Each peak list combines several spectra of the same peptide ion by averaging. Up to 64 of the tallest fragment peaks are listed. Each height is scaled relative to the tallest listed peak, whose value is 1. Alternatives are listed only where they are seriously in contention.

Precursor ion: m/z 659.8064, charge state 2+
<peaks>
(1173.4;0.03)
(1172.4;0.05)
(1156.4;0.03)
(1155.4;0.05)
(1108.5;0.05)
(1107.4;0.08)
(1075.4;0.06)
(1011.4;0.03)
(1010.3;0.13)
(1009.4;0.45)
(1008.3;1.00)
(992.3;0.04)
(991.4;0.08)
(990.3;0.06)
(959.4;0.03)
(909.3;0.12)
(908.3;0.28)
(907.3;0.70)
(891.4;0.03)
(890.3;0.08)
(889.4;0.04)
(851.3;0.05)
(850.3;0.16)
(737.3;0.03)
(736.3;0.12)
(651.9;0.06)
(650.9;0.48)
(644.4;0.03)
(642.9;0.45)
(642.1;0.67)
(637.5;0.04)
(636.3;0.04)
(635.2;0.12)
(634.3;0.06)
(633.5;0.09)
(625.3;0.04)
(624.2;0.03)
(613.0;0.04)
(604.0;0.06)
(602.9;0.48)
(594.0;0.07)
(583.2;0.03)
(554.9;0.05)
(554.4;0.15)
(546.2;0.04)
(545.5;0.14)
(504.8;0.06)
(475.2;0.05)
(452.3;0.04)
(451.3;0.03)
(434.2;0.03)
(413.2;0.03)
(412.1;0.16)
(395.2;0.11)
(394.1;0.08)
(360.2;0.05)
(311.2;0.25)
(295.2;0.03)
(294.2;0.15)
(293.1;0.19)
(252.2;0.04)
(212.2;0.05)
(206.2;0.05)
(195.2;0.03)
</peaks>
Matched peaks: [(360.2, "y3+ +NVK"), (475.2, "y4+ +D"), (635.2, "y5+ +C[+57.0215]"), (736.3, "y6+ +T"), (850.3, "y7+ +N"), (907.3, "y8+ +G"), (1008.3, "y9+ +T"), (504.8, "y9++"), (1107.4, "y10+ +V"), (554.4, "y10++"), (602.9, "y11++ +P"), (311.2, "b3+ +NPV"), (412.1, "b4+ +T"), (583.2, "b6+ +GN"), (959.4, "b9+ +TC[+57.0215]D"), (1172.4, "b11+ +NV"), (889.4, "y8-H2O+"), (890.3, "y8-NH3+"), (990.3, "y9-H2O+"), (991.4, "y9-NH3+"), (293.1, "b3-H2O+"), (394.1, "b4-H2O+"), (395.2, "b4-NH3+"), (451.3, "b5-H2O+"), (1155.4, "b11-NH3+"), (650.9, "precursor-H2O++"), (413.2, "b4+ isotope"), (636.3, "y5+ isotope"), (737.3, "y6+ isotope"), (851.3, "y7+ isotope"), (891.4, "y8-NH3+ isotope"), (908.3, "y8+ isotope"), (992.3, "y9-NH3+ isotope"), (1009.4, "y9+ isotope"), (1108.5, "y10+ isotope"), (1156.4, "b11-NH3+ isotope"), (1173.4, "b11+ isotope")]
Shortlist:
1. NPVTGNTC[+57.0215]DNVK, 0.99
Modified residues: carbamidomethylation on C8 | Monoisotopic mass: 1317.5983 Da | Explained intensity: 69% | Protein: Outer membrane protein A (ompA, P0A910) | Stretches of unproven order: N10-V11

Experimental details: Source organism: Escherichia coli. Method used for fragmentation: CID. MS2 resolution: low (0.5 m/z tolerance).